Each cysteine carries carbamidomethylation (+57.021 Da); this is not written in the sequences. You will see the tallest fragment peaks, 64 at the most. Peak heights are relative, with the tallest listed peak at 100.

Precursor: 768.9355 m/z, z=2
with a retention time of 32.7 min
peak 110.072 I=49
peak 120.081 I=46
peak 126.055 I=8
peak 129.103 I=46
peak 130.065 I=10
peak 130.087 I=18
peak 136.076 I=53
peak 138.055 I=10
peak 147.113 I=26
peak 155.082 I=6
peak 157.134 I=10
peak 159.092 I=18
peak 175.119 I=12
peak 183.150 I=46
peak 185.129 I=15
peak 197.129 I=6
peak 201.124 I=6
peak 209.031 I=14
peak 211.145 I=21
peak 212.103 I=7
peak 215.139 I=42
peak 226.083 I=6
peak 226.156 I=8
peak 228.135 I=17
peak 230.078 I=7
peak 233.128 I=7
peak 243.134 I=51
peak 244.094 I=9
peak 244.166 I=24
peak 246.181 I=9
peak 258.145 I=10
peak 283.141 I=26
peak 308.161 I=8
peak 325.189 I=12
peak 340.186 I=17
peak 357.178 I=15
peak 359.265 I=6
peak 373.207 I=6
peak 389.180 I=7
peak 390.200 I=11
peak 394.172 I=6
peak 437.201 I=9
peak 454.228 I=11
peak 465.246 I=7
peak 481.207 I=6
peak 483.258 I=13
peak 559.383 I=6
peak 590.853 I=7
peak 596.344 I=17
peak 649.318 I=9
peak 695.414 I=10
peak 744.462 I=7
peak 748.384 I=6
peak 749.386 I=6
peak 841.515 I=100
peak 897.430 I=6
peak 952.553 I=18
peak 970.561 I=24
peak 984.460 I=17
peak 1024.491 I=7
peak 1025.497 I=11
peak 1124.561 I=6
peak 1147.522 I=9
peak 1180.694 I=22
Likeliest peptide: LENPIQ[+0.9840]PGQSLIVK [99%]
Elemental formula: C69H117N17O22; Theoretical neutral mass: 1535.8559 Da; Precursor error: +0.3 ppm; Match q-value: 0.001; Taxon: Trichuris suis; Residues the ladder does not order: L1-E2, G8-Q9, S10-L11
Peak assignments:
  129.103 y1-H2O
  130.087 y1-NH3
  147.113 y1
  215.139 a2
  243.134 b2
  246.181 y2
  283.141 internal PGQ
  325.189 internal NPI
  340.186 internal PIQ[+0.9840]
  357.178 b3
  359.265 y3
  437.201 b4-NH3
  454.228 b4
  483.258 internal PGQSL
  559.383 y5
  590.853 y11^2
  596.344 internal PGQSLI
  744.462 y7
  841.515 y8
  952.553 y9-H2O
  970.561 y9
  1180.694 y11

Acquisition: Derived from Trichuris suis. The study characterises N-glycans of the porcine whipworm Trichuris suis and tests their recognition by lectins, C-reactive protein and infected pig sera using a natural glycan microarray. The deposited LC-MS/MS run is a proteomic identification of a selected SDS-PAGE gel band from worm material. The protease used was trypsin. Instrument = Q Exactive.